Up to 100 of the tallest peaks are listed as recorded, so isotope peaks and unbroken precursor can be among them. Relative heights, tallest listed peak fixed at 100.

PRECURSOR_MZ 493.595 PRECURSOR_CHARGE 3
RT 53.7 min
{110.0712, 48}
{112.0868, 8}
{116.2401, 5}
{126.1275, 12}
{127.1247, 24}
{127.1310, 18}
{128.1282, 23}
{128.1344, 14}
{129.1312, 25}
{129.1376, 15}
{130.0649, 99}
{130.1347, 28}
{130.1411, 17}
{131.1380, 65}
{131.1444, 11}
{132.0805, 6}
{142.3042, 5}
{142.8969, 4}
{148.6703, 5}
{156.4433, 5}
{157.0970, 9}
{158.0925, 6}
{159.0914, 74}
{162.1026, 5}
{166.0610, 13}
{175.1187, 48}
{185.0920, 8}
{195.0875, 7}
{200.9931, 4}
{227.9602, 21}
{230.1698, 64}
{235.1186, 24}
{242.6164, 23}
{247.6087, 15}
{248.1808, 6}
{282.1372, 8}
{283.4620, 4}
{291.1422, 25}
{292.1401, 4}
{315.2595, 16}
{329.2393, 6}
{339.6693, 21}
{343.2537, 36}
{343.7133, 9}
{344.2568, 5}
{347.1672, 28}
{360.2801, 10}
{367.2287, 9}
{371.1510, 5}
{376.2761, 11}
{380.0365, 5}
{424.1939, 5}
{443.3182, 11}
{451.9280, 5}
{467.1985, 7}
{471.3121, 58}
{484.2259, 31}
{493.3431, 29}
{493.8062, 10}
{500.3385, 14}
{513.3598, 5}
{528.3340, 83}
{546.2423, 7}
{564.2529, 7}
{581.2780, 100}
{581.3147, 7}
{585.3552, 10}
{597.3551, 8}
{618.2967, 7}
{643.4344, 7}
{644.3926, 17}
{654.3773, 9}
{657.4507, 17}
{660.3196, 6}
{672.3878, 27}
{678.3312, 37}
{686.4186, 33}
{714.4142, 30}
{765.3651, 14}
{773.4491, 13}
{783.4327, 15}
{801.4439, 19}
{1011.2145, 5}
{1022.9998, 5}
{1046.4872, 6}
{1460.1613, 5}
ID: [+229.1629]-LQGWSPPHGDR - 0.99
Mods: a TMT 6/10/11-plex tag on the N-terminus | Formula: C63[13C]4H100N19[15N]O18 | Theoretical neutral mass: 1477.7629 Da | Share of listed intensity explained: 73% | Bonds covered: 9 of 10 | Species: Drosophila melanogaster | Order not shown by the fragments: G9-D10
Peaks accounted for:
175.1187 → y(1)+
347.1672 → y(3)+
484.2259 → y(4)+
242.6164 → y(4)++
581.2780 → y(5)+
291.1422 → y(5)++
678.3312 → y(6)+
339.6693 → y(6)++
765.3651 → y(7)+
343.2537 → b(1)+
471.3121 → b(2)+
528.3340 → b(3)+
714.4142 → b(4)+
801.4439 → b(5)+
158.0925 → y(1)-NH3+
467.1985 → y(4)-NH3+
564.2529 → y(5)-NH3+
282.1372 → y(5)-H2O++
660.3196 → y(6)-H2O+
783.4327 → b(5)-H2O+
315.2595 → a(1)+
443.3182 → a(2)+
500.3385 → a(3)+
686.4186 → a(4)+
773.4491 → a(5)+
157.0970 → int SP-CO
185.0920 → int SP
195.0875 → int HG
235.1186 → int PH
292.1401 → int PHG
110.0712 → Imm-H
112.0868 → Imm-R-NH3
159.0914 → Imm-W
230.1698 → tag ion
126.1275 → tag reporter
127.1247 → tag reporter
127.1310 → tag reporter
128.1282 → tag reporter
128.1344 → tag reporter
129.1312 → tag reporter
129.1376 → tag reporter
130.1347 → tag reporter
130.1411 → tag reporter
131.1380 → tag reporter
131.1444 → tag reporter
344.2568 → b(1)+ iso1

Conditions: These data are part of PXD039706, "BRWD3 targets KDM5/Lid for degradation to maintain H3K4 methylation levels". Species: Drosophila melanogaster. Digest: trypsin. Precursors were fragmented using HCD; instrument: Orbitrap Fusion.